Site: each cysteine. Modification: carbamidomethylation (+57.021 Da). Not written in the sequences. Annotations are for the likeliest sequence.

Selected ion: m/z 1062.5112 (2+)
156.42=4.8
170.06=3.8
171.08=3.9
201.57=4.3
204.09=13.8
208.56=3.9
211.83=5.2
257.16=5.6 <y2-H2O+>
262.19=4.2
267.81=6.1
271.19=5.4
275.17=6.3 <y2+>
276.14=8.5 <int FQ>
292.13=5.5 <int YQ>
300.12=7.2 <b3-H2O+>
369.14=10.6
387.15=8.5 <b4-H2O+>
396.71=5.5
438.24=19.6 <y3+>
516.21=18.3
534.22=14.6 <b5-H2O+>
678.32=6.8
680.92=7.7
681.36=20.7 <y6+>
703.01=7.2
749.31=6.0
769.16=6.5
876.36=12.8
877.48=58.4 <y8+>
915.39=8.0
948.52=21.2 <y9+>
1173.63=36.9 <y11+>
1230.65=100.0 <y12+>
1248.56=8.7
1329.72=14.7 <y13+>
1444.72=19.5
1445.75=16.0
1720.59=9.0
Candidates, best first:
- ESTSFQDVGPQAPVGSVYQK	0.90
Modified residues: none
Chemical formula: C93H142N24O33
Precursor error: -4.4 ppm
Share of listed intensity explained: 62%
Cleavages seen: 8 of 19
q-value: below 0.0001
Source protein: Drebrin-like protein (Dbnl, Q62418)
Taxon: Mus musculus
Residues whose order the peaks leave open: E1-D7, P10-Q11, P13-V14, G15-V17, Q19-K20

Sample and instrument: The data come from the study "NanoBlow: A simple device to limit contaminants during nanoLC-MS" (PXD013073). The biological material was derived from Mus musculus. Recorded for this sample: material: brain tryptic digest; dose: 100 ng peptide injected. Proteolysis was carried out with trypsin. For these measurements the instrument was Q Exactive and fragmentation was done by HCD.